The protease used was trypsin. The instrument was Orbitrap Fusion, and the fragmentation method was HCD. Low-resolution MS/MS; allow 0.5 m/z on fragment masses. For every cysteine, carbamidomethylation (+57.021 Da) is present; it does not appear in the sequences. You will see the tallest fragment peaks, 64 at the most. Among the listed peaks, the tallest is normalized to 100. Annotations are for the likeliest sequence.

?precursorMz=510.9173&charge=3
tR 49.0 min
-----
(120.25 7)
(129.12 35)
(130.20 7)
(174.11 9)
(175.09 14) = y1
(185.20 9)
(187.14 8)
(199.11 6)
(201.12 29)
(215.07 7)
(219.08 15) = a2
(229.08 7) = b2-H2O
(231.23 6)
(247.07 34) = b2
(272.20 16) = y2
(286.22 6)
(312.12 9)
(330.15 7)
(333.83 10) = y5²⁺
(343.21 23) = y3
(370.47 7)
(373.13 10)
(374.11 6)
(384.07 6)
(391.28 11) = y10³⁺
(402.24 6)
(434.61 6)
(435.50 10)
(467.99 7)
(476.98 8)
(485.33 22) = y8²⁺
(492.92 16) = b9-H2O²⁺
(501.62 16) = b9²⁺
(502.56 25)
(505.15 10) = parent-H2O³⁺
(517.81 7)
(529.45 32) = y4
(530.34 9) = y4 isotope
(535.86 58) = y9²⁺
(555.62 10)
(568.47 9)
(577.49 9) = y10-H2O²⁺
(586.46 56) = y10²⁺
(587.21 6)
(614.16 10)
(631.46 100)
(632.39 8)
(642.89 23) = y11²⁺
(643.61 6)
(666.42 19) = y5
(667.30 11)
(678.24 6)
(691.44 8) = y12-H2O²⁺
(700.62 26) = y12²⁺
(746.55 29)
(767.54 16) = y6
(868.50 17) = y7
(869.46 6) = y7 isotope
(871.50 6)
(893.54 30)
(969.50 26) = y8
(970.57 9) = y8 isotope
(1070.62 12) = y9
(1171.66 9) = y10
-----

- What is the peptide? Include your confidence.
  MDLTTTTTHWAPR (0.99)

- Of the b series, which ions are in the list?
  b2 and b9.

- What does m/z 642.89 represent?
  The peak at m/z 642.89 is assigned to y11²⁺, which represents the last 11 residues (LTTTTTHWAPR), charge 2+.

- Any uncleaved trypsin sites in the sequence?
  None.